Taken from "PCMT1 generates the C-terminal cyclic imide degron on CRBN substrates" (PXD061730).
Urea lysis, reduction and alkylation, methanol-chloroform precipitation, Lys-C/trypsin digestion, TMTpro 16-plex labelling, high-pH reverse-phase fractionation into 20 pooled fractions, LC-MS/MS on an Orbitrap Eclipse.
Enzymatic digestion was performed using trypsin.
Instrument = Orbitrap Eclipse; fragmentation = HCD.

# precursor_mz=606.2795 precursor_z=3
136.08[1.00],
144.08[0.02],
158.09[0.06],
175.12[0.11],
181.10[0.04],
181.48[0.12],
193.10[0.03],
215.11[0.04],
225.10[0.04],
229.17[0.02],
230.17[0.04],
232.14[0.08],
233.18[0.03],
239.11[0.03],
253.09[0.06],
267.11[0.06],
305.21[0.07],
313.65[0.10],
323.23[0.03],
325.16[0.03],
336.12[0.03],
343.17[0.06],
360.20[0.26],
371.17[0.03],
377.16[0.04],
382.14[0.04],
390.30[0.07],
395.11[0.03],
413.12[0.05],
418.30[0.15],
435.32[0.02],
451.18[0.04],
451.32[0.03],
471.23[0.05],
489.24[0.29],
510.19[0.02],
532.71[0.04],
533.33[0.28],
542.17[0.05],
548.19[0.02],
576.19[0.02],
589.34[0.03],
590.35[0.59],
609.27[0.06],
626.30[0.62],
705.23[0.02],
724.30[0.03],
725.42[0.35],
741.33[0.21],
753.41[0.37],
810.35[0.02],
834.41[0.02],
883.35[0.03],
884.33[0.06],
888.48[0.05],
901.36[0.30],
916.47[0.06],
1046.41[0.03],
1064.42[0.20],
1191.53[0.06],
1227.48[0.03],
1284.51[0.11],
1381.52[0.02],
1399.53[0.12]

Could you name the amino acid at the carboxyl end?
Arginine, i.e. R.

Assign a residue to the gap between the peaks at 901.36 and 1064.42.
The gap comes to 163.06. The residue that fits is tyrosine (Y), residue mass 163.06.

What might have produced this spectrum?
1. [TMTpro]-LDGYYC[Carbamidomethyl]DHEQGR (prob. 0.99)

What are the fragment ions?
175.12 y1
232.14 y2
360.20 y3
489.24 y4
626.30 y5
313.65 y5^2+
741.33 y6
371.17 y6^2+
901.36 y7
451.18 y7^2+
1064.42 y8
532.71 y8^2+
1227.48 y9
1284.51 y10
1399.53 y11
418.30 b1
533.33 b2
590.35 b3
753.41 b4
916.47 b5
1191.53 b7
158.09 y1-NH3
215.11 y2-NH3
343.17 y3-NH3
471.23 y4-H2O
609.27 y5-NH3
724.30 y6-NH3
883.35 y7-H2O
884.33 y7-NH3
1046.41 y8-H2O
1381.52 y11-H2O
390.30 a1
725.42 a4
888.48 a5
225.10 internal DH-CO
239.11 internal HE-CO
253.09 internal DH
267.11 internal HE
336.12 internal DGY
382.14 internal DHE
413.12 internal C[Carbamidomethyl]DH
510.19 internal DHEQ
542.17 internal C[Carbamidomethyl]DHE
576.19 internal YC[Carbamidomethyl]DH
136.08 Imm-Y
305.21 whole tag

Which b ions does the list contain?
b1, b2, b3, b4, b5 and b7.

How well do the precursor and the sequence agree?
The calculated m/z comes out at 606.2796, for an error of -0.2 ppm.

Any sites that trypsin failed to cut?
No missed sites.